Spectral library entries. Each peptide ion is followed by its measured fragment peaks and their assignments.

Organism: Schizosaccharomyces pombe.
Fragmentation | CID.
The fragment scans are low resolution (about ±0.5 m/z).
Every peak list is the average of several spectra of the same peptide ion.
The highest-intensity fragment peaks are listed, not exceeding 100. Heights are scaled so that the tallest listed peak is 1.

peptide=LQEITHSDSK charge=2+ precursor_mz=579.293
<peaks>
mz: 924.30, int: 1.00 = b8
mz: 916.30, int: 0.70 = y8
mz: 570.10, int: 0.61 = precursor-H2O++
mz: 925.30, int: 0.40 = b8 iso1
mz: 917.50, int: 0.29
mz: 234.10, int: 0.28 = y2
mz: 674.30, int: 0.27 = y6
mz: 562.10, int: 0.27
mz: 787.50, int: 0.26 = y7
mz: 560.60, int: 0.25
mz: 898.30, int: 0.18
mz: 570.90, int: 0.18
mz: 552.70, int: 0.15
mz: 301.30, int: 0.14
mz: 436.30, int: 0.14 = y4
mz: 513.90, int: 0.13 = y9-H2O++
mz: 371.20, int: 0.12 = b3
mz: 563.20, int: 0.11
mz: 551.30, int: 0.10
mz: 242.10, int: 0.10 = b2
mz: 675.50, int: 0.10
mz: 555.40, int: 0.09
mz: 722.50, int: 0.09 = b6
mz: 515.10, int: 0.08
mz: 906.40, int: 0.07 = b8-H2O
mz: 553.40, int: 0.07
mz: 543.10, int: 0.06
mz: 704.40, int: 0.06 = b6-H2O
mz: 556.40, int: 0.06
mz: 534.20, int: 0.06
mz: 451.10, int: 0.05
mz: 548.70, int: 0.04
mz: 526.50, int: 0.04
mz: 433.20, int: 0.04
mz: 490.10, int: 0.04
mz: 547.10, int: 0.03
mz: 529.90, int: 0.03
mz: 831.60, int: 0.03
mz: 530.40, int: 0.03
mz: 512.60, int: 0.03
mz: 315.30, int: 0.03
mz: 643.90, int: 0.03
mz: 391.90, int: 0.02
mz: 863.60, int: 0.02
mz: 993.40, int: 0.02 = b9-H2O
mz: 334.30, int: 0.02
mz: 535.30, int: 0.02
mz: 447.10, int: 0.02
</peaks>
Est. probability: 0.99